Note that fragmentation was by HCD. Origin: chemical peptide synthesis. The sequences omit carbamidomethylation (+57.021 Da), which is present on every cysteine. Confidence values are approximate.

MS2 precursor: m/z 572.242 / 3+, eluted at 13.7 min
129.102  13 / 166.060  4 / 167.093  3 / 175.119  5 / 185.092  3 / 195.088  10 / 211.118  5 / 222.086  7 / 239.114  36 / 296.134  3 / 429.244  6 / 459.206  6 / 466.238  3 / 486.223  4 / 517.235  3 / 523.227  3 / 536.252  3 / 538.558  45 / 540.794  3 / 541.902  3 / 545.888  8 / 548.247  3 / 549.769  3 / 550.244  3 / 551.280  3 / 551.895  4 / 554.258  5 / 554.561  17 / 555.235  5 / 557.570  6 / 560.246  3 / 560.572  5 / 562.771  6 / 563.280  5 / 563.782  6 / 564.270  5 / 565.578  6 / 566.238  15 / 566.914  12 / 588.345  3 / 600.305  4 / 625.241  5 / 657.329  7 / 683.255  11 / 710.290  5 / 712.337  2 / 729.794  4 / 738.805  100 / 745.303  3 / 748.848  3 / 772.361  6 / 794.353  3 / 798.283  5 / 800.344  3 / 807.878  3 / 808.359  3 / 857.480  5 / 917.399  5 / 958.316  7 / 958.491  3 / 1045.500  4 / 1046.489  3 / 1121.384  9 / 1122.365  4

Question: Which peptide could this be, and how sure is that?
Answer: THGGIKYCDCSTCR, very strong

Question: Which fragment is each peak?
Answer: y(1) 175.119; y(4) 523.227; y(5) 683.255; y(6) 798.283; y(7) 958.316; y(8) 1121.384; y(9)++ 625.241; y(11)++ 710.290; y(12)++ 738.805; y(13)+++ 538.558; b(2) 239.114; b(3) 296.134; b(5) 466.238; y(12)-H2O++ 729.794; a(2) 211.118; parent-H2O+++ 566.238; internal HG-CO 167.093; internal HG 195.088